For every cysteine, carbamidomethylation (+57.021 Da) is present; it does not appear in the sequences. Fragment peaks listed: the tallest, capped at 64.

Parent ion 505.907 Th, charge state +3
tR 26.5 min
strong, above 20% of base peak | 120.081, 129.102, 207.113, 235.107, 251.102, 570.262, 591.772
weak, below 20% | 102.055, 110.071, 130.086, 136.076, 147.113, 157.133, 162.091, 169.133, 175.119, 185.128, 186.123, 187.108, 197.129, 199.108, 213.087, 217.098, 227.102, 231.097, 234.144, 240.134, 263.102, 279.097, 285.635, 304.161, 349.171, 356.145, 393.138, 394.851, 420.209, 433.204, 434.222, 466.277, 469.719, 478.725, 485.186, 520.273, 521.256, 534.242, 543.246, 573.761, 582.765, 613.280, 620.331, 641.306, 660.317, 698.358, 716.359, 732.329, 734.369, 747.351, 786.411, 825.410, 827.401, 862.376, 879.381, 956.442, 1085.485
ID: SFVPEEEKHEER (confidence 99%)
Chemical formula: C65H98N18O24; Theoretical neutral mass: 1514.7001 Da; Bonds covered: 10 of 11; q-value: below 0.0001; From protein: PHD finger protein 14 (PHF14, O94880); Position in protein: 835-846; Residues the ladder does not order: S1-F2
Peak identities:
imm E 102.06
imm H 110.07
imm F 120.08
int VP-CO 169.13
y1 175.12
int VP 197.13
int PE-CO 199.11
a2 207.11
b2-H2O 217.10
int PE 227.10
b2 235.11
y4(2+) 285.64
y2 304.16
int PEE 356.15
y9(3+) 394.85
y3 433.20
y7-H2O(2+) 469.72
y7(2+) 478.73
int PEEE 485.19
y8-H2O(2+) 534.24
y8(2+) 543.25
y4 570.26
y9-H2O(2+) 582.77
y9(2+) 591.77
int PEEEK 613.28
y10(2+) 641.31
y5 698.36
y6 827.40
y7 956.44
y8 1085.49
Probable second peptide in the scan: FDSPESAEK, charge 2, m/z 505.23; its peaks: y1 147.11, b2 263.10, y4 434.22, y6 660.32, y7 747.35, y8 862.38

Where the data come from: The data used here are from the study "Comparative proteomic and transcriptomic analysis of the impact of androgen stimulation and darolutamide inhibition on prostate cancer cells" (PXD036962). The sample material stems from Homo sapiens. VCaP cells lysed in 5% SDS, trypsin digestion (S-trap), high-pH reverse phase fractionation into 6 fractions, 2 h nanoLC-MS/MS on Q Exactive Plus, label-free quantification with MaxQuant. Protease used: trypsin. How were the spectra acquired? On Q Exactive Plus, using HCD.